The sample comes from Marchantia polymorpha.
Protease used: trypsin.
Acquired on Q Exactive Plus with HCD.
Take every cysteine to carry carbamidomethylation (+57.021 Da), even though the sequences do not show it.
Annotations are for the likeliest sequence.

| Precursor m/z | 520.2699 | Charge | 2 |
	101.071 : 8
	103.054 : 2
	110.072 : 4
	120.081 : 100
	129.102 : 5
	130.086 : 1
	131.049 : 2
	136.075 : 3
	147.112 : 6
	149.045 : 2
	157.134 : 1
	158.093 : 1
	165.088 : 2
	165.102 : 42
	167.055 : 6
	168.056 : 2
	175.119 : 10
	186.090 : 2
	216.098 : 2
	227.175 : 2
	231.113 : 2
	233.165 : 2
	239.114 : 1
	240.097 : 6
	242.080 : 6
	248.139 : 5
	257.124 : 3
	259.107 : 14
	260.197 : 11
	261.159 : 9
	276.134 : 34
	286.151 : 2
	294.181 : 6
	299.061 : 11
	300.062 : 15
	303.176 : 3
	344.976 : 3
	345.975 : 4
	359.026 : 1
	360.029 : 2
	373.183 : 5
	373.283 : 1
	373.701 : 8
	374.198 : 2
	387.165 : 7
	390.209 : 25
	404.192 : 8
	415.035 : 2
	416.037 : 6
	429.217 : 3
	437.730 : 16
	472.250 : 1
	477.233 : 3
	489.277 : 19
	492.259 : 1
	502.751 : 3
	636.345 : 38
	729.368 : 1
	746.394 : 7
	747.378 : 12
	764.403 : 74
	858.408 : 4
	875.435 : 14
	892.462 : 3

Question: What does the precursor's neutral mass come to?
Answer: Computed: 1038.525 Da. Method: (m/z − 1.00728) × 2.

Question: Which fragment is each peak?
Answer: 175.12 y1 +R, 303.18 y2 +Q, 390.21 y3 +S, 489.28 y4 +V, 636.35 y5 +F, 764.40 y6 +Q, 892.46 y7 +Q, 276.13 b2 +FQ, 404.19 b3 +Q, 158.09 y1-NH3, 286.15 y2-NH3, 373.18 y3-NH3, 472.25 y4-NH3, 746.39 y6-H2O, 747.38 y6-NH3, 373.70 y6-H2O^2, 875.44 y7-NH3, 437.73 y7-H2O^2, 259.11 b2-NH3, 387.17 b3-NH3, 248.14 a2, 216.10 SQ internal, 257.12 QQ internal, 101.07 immonium Q, 120.08 immonium F

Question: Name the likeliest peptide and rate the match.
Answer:
  FQQFVSQR [0.99]

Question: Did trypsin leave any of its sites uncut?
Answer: No.

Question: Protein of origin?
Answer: Peptidase M16C associated domain-containing protein (Mp_4g12970, A0AAF6B9C8), residues 769 to 776 (not unique: other genes encoding it, 1).